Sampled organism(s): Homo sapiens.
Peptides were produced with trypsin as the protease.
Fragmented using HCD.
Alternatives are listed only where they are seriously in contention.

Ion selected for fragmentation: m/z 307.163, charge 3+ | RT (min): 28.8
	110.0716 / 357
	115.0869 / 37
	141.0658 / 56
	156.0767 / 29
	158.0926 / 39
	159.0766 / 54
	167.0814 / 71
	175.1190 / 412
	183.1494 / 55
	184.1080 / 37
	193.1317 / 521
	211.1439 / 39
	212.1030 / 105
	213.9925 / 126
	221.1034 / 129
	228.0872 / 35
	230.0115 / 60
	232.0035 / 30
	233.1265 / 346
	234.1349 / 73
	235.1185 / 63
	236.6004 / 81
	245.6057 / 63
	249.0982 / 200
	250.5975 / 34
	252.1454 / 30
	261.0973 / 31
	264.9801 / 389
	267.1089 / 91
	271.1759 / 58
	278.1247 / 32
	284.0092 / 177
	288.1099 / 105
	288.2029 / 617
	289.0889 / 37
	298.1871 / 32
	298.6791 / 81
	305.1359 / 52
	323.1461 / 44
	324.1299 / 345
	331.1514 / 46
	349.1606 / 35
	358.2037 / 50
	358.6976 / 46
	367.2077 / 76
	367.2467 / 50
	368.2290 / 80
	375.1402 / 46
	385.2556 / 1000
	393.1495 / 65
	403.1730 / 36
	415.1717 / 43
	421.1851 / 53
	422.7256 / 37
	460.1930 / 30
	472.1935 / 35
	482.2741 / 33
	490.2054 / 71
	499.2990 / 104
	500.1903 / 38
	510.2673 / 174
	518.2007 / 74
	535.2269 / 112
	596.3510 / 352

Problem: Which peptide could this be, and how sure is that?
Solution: GQ(+0.98)HPNPLR
P(correct): 99%

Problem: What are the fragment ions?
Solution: 110.07 immonium H; 158.09 y1-NH3; 159.08 a2; 175.12 y1; 183.15 int. PL-CO; 184.11 int. PN-CO; 193.13 y3^2; 211.14 int. PL; 212.10 int. PN; 235.12 int. HP; 267.11 int. Q(+0.98)H; 271.18 y2-NH3; 288.20 y2; 298.68 y5^2; 324.13 b3; 349.16 int. HPN; 358.70 y6-NH3^2; 367.21 y6^2; 367.25 y3-H2O; 368.23 y3-NH3; 385.26 y3; 403.17 b4-H2O; 421.19 b4; 482.27 y4-NH3; 499.30 y4; 518.20 b5-NH3; 535.23 b5; 596.35 y5